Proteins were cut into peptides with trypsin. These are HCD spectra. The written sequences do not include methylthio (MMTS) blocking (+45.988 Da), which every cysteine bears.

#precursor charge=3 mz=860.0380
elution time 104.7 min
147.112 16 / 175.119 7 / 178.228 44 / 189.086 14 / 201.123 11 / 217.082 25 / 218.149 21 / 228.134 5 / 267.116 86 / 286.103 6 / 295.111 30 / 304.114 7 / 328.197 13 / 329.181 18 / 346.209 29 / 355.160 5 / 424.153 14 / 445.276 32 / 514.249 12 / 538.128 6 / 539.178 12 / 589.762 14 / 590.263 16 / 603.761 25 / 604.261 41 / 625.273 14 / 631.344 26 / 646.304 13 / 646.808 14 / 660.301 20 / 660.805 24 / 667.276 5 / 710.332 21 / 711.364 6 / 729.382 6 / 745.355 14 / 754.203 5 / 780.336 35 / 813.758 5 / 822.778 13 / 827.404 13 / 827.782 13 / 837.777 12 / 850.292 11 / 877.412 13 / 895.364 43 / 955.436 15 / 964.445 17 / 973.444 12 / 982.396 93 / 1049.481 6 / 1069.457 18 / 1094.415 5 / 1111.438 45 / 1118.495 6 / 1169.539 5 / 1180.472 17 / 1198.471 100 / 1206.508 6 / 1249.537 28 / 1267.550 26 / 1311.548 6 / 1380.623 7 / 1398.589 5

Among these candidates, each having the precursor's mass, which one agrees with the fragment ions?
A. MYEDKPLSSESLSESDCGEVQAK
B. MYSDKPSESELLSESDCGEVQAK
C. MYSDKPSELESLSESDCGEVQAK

Option A, MYEDKPLSSESLSESDCGEVQAK.

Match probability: 0.99
Peak annotations: [(147.112, "y1"), (189.086, "int(SE-CO)"), (201.123, "y2-NH3"), (217.082, "int(SE)"), (218.149, "y2"), (228.134, "int(VQ)"), (267.116, "a2"), (286.103, "int(SSE-H2O)"), (295.111, "b2"), (304.114, "int(SSE)"), (328.197, "y3-H2O"), (329.181, "y3-NH3"), (346.209, "y3"), (424.153, "b3"), (445.276, "y4"), (514.249, "int(PLSSE)"), (539.178, "b4"), (625.273, "b11-H2O++"), (631.344, "y6"), (667.276, "b5"), (780.336, "y7"), (877.412, "b7"), (895.364, "y8"), (964.445, "b8"), (982.396, "y9"), (1069.457, "y20-NH3++"), (1094.415, "y10-NH3"), (1111.438, "y10"), (1198.471, "y11"), (1249.537, "b11-H2O"), (1267.550, "b11"), (1311.548, "y12"), (1380.623, "b12"), (1398.589, "y13")]